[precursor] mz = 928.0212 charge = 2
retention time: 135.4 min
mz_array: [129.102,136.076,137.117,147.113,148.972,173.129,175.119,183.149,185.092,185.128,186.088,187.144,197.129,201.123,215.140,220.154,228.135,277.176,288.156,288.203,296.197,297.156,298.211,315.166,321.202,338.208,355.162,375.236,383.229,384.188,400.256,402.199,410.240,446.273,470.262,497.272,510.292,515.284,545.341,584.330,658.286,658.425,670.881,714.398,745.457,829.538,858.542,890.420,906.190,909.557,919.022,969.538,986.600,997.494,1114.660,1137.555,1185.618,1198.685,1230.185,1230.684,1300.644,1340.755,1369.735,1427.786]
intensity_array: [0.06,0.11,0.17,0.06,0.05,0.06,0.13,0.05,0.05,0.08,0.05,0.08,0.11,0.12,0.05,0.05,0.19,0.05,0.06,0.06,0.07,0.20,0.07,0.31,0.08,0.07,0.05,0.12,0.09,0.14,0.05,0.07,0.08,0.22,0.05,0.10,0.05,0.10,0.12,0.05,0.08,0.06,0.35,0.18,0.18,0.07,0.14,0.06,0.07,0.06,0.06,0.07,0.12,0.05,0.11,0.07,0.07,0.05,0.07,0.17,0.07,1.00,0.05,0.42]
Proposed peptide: LNSLSPEQQLSLVASLR (high, 99%)
Mass error: +3.6 ppm | Bond coverage: 14 of 16 | Source protein: LD45266p (Dmel\CG1575, Q9W3K4) | Position in protein: 440-456 | Taxon: Drosophila melanogaster | Residues whose order the peaks leave open: L1-N2, P6-E7
Marked peaks: 173.129 (internal-SL-CO) | 175.119 (y1) | 185.092 (internal-SP) | 201.123 (internal-SL) | 228.135 (b2) | 288.156 (internal-SLS) | 288.203 (y2) | 297.156 (b3-H2O) | 315.166 (b3) | 355.162 (internal-PEQ) | 375.236 (y3) | 402.199 (internal-NSLS) | 410.240 (b4-H2O) | 446.273 (y4) | 497.272 (b5-H2O) | 515.284 (b5) | 545.341 (y5) | 658.425 (y6) | 670.881 (y12++) | 714.398 (y13++) | 745.457 (y7) | 858.542 (y8) | 919.022 (precursor-H2O++) | 986.600 (y9) | 997.494 (b9) | 1114.660 (y10) | 1340.755 (y12) | 1427.786 (y13)

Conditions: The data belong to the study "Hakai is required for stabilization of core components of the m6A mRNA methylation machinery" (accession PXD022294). Source species: Drosophila melanogaster. Sample conditions: strain: S2R+; material: cells; silac mix: Hakai knockdown (heavy) vs lacZ control knockdown (light), forward. Proteins were subjected to digestion with trypsin. The instrument in this experiment was Q Exactive Plus; ions were fragmented by HCD.